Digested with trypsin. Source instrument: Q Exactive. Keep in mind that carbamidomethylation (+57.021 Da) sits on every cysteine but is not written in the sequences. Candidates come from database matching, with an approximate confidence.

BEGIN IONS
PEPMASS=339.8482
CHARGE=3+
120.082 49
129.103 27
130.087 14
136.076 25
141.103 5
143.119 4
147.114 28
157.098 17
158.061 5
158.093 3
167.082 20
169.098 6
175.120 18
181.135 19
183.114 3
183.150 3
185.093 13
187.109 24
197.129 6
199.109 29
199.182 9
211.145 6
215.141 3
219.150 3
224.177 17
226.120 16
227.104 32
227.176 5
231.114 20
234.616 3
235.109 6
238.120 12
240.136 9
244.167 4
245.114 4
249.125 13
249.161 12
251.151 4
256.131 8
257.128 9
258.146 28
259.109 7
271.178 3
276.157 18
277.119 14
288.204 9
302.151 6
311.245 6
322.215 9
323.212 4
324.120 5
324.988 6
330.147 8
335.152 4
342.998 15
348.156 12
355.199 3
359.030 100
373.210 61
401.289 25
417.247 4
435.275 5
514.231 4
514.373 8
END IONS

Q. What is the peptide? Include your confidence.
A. EFAPSIPEK, 0.98

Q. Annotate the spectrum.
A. 373.210 is y3+ | 120.082 is imm. F | 147.114 is y1+ | 258.146 is y2-H2O+ | 129.103 is y1-H2O+ | 187.109 is y3++ | 276.157 is y2+ | 130.087 is y1-NH3+ | 277.119 is b2+ | 249.125 is a2+ | 238.120 is internal APS-H2O | 348.156 is b3+ | 256.131 is internal APS | 330.147 is b3-H2O+ | 259.109 is b2-H2O+ | 514.231 is b5-H2O+ | 355.199 is y3-H2O+